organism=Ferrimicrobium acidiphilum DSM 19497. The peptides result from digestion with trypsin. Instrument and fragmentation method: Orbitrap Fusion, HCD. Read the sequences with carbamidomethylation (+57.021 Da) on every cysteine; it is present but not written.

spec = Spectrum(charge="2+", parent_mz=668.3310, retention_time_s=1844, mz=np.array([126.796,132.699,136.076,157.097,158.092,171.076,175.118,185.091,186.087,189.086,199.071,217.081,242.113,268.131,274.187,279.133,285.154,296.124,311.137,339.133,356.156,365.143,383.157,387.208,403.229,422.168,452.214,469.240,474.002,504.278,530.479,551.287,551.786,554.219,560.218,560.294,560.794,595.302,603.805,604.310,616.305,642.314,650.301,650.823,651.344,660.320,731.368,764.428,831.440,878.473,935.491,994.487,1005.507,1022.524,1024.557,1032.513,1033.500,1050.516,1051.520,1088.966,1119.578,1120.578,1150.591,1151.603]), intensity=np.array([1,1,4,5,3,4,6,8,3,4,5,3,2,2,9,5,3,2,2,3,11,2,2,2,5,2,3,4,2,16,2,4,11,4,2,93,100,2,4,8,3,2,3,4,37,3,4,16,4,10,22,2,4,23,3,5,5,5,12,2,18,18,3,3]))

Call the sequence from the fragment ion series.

The precursor's neutral mass is 1334.647 Da, given m/z 668.3310 and charge 2+.

Start at 19.018 (water plus a proton) and follow the y series from the C-terminus:
y1 175.118: +156.100 = R
y2 274.187: +99.069 = V
y3 403.229: +129.042 = E
y4 504.278: +101.049 = T
y5 651.344: +147.066 = F
y6 764.428: +113.084 = L/I
y7 878.473: +114.045 = N
y8 935.491: +57.018 = G
y9 1022.524: +87.033 = S
y10 1119.578: +97.054 = P
MH+ exceeds the last y ion by 216.08, corresponding to a gap that fits D + T, or E + S (order open)

Reading, N- to C-terminus: [216.08 Da]PSGNLFTEVR (unresolved stretches are given as masses). Each L may be isoleucine.

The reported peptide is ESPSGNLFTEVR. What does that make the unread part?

216.08 = ES (calculated 216.075)
The peptide's calculated mass is 1334.647 Da.

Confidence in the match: firm
Peak assignments:
560.794	y10^2+i
560.294	y10^2
651.344	y5
1022.524	y9
935.491	y8
1120.578	y10+i
1119.578	y10
764.428	y6
504.278	y4
356.156	int. PSGN
878.473	y7
274.187	y2
185.091	int. SP
175.118	y1
403.229	y3
199.071	b2-H2O
157.097	int. SP-CO
551.287	y10-H2O^2
189.086	a2
469.240	int. PSGNL
603.805	y11^2
554.219	b6-H2O
217.081	b2
285.154	int. GNL
616.305	int. PSGNLF
158.092	y1-NH3
296.124	b3-H2O
242.113	int. PSG
383.157	b4-H2O